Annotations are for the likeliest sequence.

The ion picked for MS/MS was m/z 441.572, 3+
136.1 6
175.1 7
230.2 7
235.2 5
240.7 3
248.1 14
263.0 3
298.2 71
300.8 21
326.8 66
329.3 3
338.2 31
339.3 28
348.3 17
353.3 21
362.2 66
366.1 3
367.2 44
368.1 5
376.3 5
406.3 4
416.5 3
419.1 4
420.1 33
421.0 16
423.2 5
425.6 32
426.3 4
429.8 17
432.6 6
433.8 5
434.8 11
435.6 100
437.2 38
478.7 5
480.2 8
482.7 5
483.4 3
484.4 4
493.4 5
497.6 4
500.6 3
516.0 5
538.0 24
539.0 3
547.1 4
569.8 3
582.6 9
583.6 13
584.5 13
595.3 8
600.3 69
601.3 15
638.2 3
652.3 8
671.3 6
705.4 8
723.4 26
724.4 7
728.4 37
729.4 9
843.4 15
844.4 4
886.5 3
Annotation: {"136.1": "imm Y", "175.1": "y_1", "240.7": "b_2^2+", "298.2": "b_3^2+", "300.8": "y_4^2+", "326.8": "b_4^2+", "338.2": "y_2", "353.3": "b_5-H2O^2+", "362.2": "b_5^2+", "367.2": "b_1", "368.1": "b_1 13C", "434.8": "b_6-H2O^2+", "435.6": "precursor-H2O^3+", "437.2": "y_3", "478.7": "y_8^2+", "480.2": "b_2", "493.4": "b_7^2+", "595.3": "b_3", "600.3": "y_4", "601.3": "y_4 13C", "652.3": "b_4", "671.3": "y_5", "705.4": "b_5-H2O", "723.4": "b_5", "724.4": "b_5 13C", "728.4": "y_6", "729.4": "y_6 13C", "843.4": "y_7", "844.4": "y_7 13C", "886.5": "b_6"}
Hits:
  (tmt)-HIDGAYVYR - 99%
PTMs: a TMT 6/10/11-plex tag on the N-terminus | Molecular formula: C58[13C]4H92N15[15N]O16 | Backbone bonds with an ion: 8 of 8 | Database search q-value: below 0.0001 | Order not fixed by the main ion series: none

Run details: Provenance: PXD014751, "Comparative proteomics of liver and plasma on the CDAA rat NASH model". The sample material stems from Rattus norvegicus. The protease here was trypsin. Mass spectrometer: Orbitrap Fusion Lumos. Fragmentation method: CID. Fragment m/z values are accurate only to about 0.5.